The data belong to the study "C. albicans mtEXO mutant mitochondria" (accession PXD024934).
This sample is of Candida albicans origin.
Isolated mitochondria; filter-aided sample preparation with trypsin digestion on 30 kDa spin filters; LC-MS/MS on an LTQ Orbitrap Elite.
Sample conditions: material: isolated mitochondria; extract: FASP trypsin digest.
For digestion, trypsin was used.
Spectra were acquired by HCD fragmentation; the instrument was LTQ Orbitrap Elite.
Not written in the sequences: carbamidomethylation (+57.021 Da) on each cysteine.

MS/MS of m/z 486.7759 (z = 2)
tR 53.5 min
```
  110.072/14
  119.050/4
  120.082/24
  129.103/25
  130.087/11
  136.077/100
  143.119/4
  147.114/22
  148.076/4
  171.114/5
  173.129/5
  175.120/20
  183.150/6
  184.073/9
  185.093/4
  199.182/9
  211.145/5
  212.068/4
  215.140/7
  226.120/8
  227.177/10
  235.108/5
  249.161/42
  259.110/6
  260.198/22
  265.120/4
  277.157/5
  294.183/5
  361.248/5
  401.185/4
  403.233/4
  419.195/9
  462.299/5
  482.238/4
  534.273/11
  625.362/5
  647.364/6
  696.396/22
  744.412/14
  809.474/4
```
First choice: YIAYTTLK
How sure: confident, 99%
Precursor error: +4.6 ppm
Intensity explained: 59%
Cleavages seen: 7 of 7
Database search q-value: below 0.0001
Source protein: Pho91p (PHO91, Q59VZ6)
Position in protein: 19-26
Protein's organism: Candida albicans
Order not fixed by the main ion series: none
Annotated peaks:
129.103	y1-H2O
130.087	y1-NH3
136.077	immonium Y
147.114	y1
215.140	int(TL)
235.108	int(AY)
249.161	a2
260.198	y2
265.120	int(YT)
277.157	b2
361.248	y3
462.299	y4
625.362	y5
696.396	y6
809.474	y7